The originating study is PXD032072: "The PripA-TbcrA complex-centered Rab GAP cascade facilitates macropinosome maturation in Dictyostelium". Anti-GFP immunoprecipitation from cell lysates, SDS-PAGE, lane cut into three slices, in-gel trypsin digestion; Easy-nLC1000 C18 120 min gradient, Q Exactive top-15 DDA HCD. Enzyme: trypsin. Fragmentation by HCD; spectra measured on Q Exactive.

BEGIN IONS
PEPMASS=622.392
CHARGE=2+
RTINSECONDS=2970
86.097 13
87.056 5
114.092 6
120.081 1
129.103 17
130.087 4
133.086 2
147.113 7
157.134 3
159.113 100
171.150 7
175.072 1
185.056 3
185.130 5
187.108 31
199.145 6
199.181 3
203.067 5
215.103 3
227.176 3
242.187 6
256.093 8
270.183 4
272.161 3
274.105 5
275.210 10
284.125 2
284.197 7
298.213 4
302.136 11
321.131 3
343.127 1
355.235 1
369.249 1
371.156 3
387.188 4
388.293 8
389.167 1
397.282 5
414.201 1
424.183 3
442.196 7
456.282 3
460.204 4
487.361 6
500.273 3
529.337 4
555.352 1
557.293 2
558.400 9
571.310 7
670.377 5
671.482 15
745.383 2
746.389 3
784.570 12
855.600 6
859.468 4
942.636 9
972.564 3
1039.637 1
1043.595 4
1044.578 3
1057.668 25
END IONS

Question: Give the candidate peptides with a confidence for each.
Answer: SVDSAILAVLKK [very strong, 99%]

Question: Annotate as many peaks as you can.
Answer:
159.11,a2
187.11,b2
1057.67,y10
129.10,y1-H2O
671.48,y6
86.10,immonium L/I
784.57,y7
302.14,b3
275.21,y2
942.64,y9
558.40,y5
388.29,y3
256.09,DSA-H2O internal
284.20,LAV internal
147.11,y1
442.20,b5-H2O
242.19,LK internal
487.36,y4
855.60,y8
185.13,AI internal
203.07,DS internal
274.11,DSA internal
397.28,ILAV internal
387.19,DSAI internal
460.20,b5
298.21,AIL internal
529.34,y10++
130.09,y1-NH3
227.18,IL internal
215.10,VD internal
272.16,SAI internal
371.16,b4-H2O
199.18,IL-CO internal
185.06,DS-H2O internal
157.13,AI-CO internal
284.13,b3-H2O
389.17,b4
175.07,DS-CO internal
369.25,AILA internal

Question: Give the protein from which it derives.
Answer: Large ribosomal subunit protein eL6 (rpl6, Q54D63), residues 200 to 211.

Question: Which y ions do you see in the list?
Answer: y1, y2, y3, y4, y5, y6, y7, y8, y9 and y10.

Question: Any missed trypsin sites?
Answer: 1, namely after K11.

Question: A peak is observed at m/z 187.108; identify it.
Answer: m/z 187.108 corresponds to b2, i.e. the first 2 residues (SV), charge 1+.